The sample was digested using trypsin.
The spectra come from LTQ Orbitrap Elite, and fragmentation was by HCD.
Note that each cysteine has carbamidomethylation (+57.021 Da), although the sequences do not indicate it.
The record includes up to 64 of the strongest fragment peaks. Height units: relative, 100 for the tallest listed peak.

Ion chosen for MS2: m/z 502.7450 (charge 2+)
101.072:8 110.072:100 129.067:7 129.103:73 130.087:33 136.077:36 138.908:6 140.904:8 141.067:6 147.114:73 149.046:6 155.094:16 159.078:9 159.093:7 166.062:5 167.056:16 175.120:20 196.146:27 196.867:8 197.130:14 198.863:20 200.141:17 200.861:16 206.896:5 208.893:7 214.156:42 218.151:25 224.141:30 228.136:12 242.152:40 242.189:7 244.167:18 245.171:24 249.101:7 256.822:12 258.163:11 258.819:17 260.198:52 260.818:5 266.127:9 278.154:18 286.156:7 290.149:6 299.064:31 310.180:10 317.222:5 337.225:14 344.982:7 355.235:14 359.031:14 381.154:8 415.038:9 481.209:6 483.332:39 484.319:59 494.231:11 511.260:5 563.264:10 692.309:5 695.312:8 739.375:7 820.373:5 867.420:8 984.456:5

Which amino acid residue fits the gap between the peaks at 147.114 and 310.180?
The gap comes to 163.066. The residue that fits is tyrosine (Y), residue mass 163.063.

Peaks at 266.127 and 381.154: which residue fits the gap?
A residue mass of 115.027, that of aspartate (D), matches the observed gap of 115.027.

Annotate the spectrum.
101.072 is Q immonium, 110.072 is H immonium, 129.103 is y1-H2O, 130.087 is y1-NH3, 136.077 is Y immonium, 147.114 is y1, 249.101 is b2-NH3, 266.127 is b2, 310.180 is y2, 381.154 is b3, 494.231 is b4, 511.260 is y4, 563.264 is b5-H2O, 695.312 is b6, 739.375 is y6, 867.420 is y7

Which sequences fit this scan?
HQDISNYK
Estimated confidence: 99%
Next best: none